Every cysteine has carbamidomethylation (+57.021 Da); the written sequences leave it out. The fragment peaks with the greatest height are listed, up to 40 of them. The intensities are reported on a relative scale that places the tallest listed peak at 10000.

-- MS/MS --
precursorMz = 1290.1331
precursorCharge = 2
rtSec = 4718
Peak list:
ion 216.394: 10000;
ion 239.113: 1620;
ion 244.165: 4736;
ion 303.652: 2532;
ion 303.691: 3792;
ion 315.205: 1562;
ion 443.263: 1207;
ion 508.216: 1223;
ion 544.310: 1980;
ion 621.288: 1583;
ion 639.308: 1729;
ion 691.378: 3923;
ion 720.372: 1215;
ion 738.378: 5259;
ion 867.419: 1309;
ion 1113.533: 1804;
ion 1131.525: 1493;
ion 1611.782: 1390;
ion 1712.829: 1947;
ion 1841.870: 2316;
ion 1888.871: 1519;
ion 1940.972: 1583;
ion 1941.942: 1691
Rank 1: HTDATLVETYSAGNTDVIFTQAPK (prob. 0.90)
Modified residues: none
Mass error: -1.3 ppm
Backbone bonds with an ion: 11 of 23
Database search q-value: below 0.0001
Protein: DUF1827 family protein (IGS65_005145, A0AAX1JZI8)
Organism: Streptococcus mutans
Neutral mass: 2578.252 Da
Order taken from the database: H1-T2, D3-L6, S11-I18, P23-K24
Fragment ions: y2+ at 244.165, y3+ at 315.205, y4+ at 443.263, y5+ at 544.310, y6+ at 691.378, y15+ at 1611.782, y16+ at 1712.829, y17+ at 1841.870, y18+ at 1940.972, b2+ at 239.113, b6+ at 639.308, b7+ at 738.378, b8+ at 867.419, b10+ at 1131.525, b18+ at 1888.871, b5-H2O+ at 508.216, b6-H2O+ at 621.288, b7-H2O+ at 720.372, b10-H2O+ at 1113.533

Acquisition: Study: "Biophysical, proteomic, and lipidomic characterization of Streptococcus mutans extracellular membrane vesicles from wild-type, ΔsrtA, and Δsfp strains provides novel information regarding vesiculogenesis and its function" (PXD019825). Organism(s): Streptococcus mutans serotype C. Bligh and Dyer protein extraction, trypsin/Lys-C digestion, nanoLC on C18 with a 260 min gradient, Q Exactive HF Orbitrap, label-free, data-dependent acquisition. Sample details: material: cytoplasmic membrane; medium: Terleckyj defined medium; genotype: wild type. The digest was prepared with trypsin. Recorded on Q Exactive HF.